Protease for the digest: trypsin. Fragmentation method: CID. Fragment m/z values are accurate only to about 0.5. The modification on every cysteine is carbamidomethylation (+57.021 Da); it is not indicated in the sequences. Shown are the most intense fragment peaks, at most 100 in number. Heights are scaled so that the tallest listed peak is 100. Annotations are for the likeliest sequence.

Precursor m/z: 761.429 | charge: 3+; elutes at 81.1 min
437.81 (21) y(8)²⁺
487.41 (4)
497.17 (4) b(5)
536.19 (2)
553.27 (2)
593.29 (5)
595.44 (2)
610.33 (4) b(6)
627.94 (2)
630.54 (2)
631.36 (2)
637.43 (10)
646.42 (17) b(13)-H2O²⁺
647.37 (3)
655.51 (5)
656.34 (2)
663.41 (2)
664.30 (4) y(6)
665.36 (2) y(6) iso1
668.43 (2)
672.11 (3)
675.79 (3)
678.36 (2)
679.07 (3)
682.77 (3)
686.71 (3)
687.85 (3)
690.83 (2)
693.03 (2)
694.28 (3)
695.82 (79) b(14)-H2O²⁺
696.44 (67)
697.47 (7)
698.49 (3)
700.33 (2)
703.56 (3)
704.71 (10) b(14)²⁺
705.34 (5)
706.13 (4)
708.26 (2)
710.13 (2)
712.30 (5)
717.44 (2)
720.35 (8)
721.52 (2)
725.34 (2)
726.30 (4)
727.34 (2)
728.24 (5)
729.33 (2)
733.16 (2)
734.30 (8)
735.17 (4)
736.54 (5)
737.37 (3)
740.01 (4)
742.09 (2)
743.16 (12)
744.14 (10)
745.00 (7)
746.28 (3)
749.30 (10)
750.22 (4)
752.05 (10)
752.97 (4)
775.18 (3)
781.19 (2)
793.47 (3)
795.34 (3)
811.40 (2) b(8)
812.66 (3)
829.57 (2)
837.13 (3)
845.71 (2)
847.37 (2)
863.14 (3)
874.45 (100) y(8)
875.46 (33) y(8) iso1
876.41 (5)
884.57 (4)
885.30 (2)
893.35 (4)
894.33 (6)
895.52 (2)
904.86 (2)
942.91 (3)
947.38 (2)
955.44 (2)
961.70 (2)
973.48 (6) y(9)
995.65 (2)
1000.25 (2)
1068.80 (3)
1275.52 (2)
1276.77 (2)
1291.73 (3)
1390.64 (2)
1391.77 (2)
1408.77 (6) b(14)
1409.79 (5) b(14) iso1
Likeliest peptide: AVVNIISNPVNSTVPIAAEVFK
Certainty: 90%
Modified residues: none | Monoisotopic mass: 2281.2682 Da | Cleavages seen: 6 of 21 | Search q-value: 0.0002 | Precursor neutral mass: 2281.265 Da